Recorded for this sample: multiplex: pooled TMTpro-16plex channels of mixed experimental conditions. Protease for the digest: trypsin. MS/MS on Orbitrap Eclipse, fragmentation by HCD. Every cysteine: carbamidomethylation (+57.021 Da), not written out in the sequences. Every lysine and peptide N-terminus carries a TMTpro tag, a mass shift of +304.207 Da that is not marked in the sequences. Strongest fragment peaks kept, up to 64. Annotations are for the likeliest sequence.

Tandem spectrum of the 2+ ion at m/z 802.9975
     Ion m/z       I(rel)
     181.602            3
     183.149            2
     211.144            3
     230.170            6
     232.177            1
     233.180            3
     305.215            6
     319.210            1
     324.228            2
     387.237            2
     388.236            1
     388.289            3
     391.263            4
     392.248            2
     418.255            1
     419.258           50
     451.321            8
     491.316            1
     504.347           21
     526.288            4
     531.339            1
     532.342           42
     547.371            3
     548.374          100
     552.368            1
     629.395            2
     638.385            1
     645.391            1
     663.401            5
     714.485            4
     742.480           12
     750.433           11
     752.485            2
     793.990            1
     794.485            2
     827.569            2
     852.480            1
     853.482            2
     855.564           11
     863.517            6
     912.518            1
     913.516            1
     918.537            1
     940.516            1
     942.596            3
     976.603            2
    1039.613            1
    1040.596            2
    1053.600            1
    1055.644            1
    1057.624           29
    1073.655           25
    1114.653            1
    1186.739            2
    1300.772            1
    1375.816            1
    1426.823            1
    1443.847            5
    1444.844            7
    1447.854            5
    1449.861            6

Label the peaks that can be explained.
* 451.321 = y1 +K
* 548.374 = y2 +P
* 663.401 = y3 +D
* 750.433 = y4 +S
* 863.517 = y5 +I
* 976.603 = y6 +L
* 1073.655 = y7 +P
* 1186.739 = y8 +I
* 419.258 = b1 +N
* 532.342 = b2 +I
* 629.395 = b3 +P
* 742.480 = b4 +L
* 855.564 = b5 +I
* 942.596 = b6 +S
* 1057.624 = b7 +D
* 645.391 = y3-H2O
* 1055.644 = y7-H2O
* 1039.613 = b7-H2O
* 1040.596 = b7-NH3
* 391.263 = a1
* 504.347 = a2
* 714.485 = a4
* 827.569 = a5
* 793.990 = parent-H2O^2
* 794.485 = parent-NH3^2
* 183.149 = int. IP-CO
* 211.144 = int. IP
* 324.228 = int. IPL
* 526.288 = int. PLISD
* 305.215 = tag ion

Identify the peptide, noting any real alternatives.
NIPLISDPK
Confidence: 99%

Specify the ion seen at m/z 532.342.
Assignment for m/z 532.342: b2, i.e. the first 2 residues (NI), charge 1+.

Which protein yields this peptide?
Peroxiredoxin-1 (Prdx1, P35700), residues 101 to 109.

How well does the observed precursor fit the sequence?
Referenced to the computed m/z of 802.9970, the error is +0.6 ppm.